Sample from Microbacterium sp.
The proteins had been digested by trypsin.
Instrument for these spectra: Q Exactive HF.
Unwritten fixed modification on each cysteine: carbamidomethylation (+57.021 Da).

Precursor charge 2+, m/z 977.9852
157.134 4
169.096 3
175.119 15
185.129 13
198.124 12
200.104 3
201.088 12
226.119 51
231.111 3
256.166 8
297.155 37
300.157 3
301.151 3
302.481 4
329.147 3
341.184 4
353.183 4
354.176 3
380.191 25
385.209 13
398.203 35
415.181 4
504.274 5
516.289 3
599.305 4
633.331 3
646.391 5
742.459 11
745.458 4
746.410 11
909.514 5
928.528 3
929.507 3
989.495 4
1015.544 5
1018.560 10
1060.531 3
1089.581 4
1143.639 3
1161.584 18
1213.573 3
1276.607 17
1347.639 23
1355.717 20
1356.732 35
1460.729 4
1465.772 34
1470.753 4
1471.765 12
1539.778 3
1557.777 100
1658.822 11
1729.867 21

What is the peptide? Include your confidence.
1. PQATPIADTAQDLELSER	almost certain, 99%

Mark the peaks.
* 157.134 = internal IA-CO
* 175.119 = y1
* 185.129 = internal IA
* 198.124 = a2
* 200.104 = internal QA
* 226.119 = b2
* 297.155 = b3
* 300.157 = internal IAD
* 301.151 = internal QAT
* 380.191 = b4-H2O
* 398.203 = b4
* 504.274 = y4
* 633.331 = y5
* 746.410 = y6
* 989.495 = y8
* 1060.531 = y9
* 1161.584 = y10
* 1276.607 = y11
* 1347.639 = y12
* 1460.729 = y13
* 1539.778 = y14-H2O
* 1557.777 = y14
* 1658.822 = y15
* 1729.867 = y16

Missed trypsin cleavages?
Count: 0.